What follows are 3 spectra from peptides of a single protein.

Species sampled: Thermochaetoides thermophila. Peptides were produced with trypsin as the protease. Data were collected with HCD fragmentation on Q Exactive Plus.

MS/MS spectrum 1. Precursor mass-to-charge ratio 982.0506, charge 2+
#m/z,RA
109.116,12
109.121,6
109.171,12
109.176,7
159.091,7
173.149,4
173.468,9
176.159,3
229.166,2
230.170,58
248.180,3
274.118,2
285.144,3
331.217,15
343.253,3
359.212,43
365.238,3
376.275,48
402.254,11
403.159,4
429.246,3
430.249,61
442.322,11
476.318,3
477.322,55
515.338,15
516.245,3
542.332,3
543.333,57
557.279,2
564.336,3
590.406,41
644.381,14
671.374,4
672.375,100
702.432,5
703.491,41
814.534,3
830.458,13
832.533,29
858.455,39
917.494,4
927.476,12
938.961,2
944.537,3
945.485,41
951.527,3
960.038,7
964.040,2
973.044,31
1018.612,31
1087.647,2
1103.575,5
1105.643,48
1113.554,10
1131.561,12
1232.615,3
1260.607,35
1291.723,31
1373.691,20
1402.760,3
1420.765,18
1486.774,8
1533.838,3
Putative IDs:
* [TMT6plex]-EAIEWSWELLTK[TMT6plex] (very strong)
Ion assignments:
| m/z | ion |
|---|---|
| 672.375 | b4 |
| 430.249 | b2 |
| 230.170 | cleaved tag |
| 543.333 | b3 |
| 477.322 | y2 |
| 1105.643 | y7 |
| 376.275 | y1 |
| 359.212 | b1 |
| 590.406 | y3 |
| 703.491 | y4 |
| 945.485 | b6 |
| 858.455 | b5 |
| 1260.607 | b8 |
| 1018.612 | y6 |
| 973.044 | prec-H2O++ |
| 1291.723 | y8 |
| 832.533 | y5 |
| 1373.691 | b9 |
| 1420.765 | y9 |
| 331.217 | a1 |
| 515.338 | a3 |
| 644.381 | a4 |
| 830.458 | a5 |
| 1131.561 | b7 |
| 927.476 | b6-H2O |
| 402.254 | a2 |
| 1113.554 | b7-H2O |
| 1486.774 | b10 |
| 159.091 | W immonium |
| 1103.575 | a7 |
| 917.494 | a6 |
| 403.159 | int. EWS |
| 516.245 | int. IEWS |
| 1232.615 | a8 |
| 1402.760 | y9-H2O |
| 1533.838 | y10 |
| 274.118 | int. WS |

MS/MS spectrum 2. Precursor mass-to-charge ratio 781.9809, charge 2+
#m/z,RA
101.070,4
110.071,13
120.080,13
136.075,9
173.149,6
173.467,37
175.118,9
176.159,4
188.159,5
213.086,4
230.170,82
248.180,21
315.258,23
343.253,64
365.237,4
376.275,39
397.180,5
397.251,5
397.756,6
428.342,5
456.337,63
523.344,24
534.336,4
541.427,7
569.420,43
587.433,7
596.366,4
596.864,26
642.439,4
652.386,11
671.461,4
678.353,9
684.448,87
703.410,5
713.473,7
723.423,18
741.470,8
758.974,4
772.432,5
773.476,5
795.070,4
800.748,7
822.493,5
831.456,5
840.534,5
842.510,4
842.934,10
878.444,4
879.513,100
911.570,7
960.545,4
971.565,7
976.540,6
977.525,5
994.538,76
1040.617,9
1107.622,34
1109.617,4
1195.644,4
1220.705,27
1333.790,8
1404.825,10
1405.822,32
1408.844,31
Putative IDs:
* [TMT6plex]-IIIDGVAEFK[TMT6plex] (very strong)
Ion assignments:
| m/z | ion |
|---|---|
| 879.513 | y6 |
| 684.448 | b4 |
| 230.170 | cleaved tag |
| 994.538 | y7 |
| 343.253 | b1 |
| 456.337 | b2 |
| 569.420 | b3 |
| 376.275 | y1 |
| 1107.622 | y8 |
| 1220.705 | y9 |
| 523.344 | y2 |
| 315.258 | a1 |
| 723.423 | y4 |
| 120.080 | F immonium |
| 652.386 | y3 |
| 1040.617 | b8 |
| 741.470 | b5 |
| 713.473 | a5 |
| 541.427 | a3 |
| 911.570 | b7 |
| 428.342 | a2 |
| 822.493 | y5 |
| 840.534 | b6 |

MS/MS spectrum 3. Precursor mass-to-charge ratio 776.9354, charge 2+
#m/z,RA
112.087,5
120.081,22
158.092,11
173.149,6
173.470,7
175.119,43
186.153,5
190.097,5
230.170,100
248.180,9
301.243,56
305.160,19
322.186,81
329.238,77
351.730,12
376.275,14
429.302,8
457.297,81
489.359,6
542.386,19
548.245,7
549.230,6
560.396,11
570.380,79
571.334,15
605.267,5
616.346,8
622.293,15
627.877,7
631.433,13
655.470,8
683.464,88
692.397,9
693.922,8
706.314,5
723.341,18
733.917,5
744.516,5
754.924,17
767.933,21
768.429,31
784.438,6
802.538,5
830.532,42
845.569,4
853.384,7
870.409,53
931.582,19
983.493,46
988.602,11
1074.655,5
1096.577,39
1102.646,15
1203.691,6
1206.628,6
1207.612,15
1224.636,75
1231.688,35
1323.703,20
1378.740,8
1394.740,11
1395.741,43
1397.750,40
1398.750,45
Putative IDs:
* [TMT6plex]-VQLIFTGNEFR (very strong)
Ion assignments:
| m/z | ion |
|---|---|
| 230.170 | cleaved tag |
| 683.464 | b4 |
| 322.186 | y2 |
| 457.297 | b2 |
| 570.380 | b3 |
| 329.238 | b1 |
| 1224.636 | y10 |
| 301.243 | a1 |
| 870.409 | y7 |
| 983.493 | y8 |
| 175.119 | y1 |
| 830.532 | b5 |
| 1096.577 | y9 |
| 1231.688 | b9 |
| 768.429 | prec-NH3++ |
| 120.081 | F immonium |
| 767.933 | prec-H2O++ |
| 542.386 | a3 |
| 305.160 | y2-NH3 |
| 931.582 | b6 |
| 723.341 | y6 |
| 622.293 | y5 |
| 1207.612 | y10-NH3 |
| 1102.646 | b8 |
| 158.092 | y1-NH3 |
| 988.602 | b7 |
| 429.302 | a2 |
| 655.470 | a4 |
| 548.245 | y4-NH3 |
| 853.384 | y7-NH3 |
| 1206.628 | y10-H2O |
| 1203.691 | a9 |
| 802.538 | a5 |
| 112.087 | R-NH3 immonium |
| 706.314 | y6-NH3 |
| 1074.655 | a8 |
| 605.267 | y5-NH3 |
Probable second peptide in the scan: [TMT6plex]-K[TMT6plex]DPNVEIETTIAALK[TMT6plex]/3 at m/z 777.14, with y1 376.275, y2 489.359, y3 560.396, y4 631.433, y5 744.516, y6 845.569

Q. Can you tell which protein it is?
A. Alanine--tRNA ligase (ALA1, G0SF58, Chaetomium thermophilum).

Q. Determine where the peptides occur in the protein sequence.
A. EAIEWSWELLTK (260-271), VQLIFTGNEFR (647-657), IIIDGVAEFK (692-701).

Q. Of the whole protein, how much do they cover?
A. Out of 1105 residues, 33; that is 3%.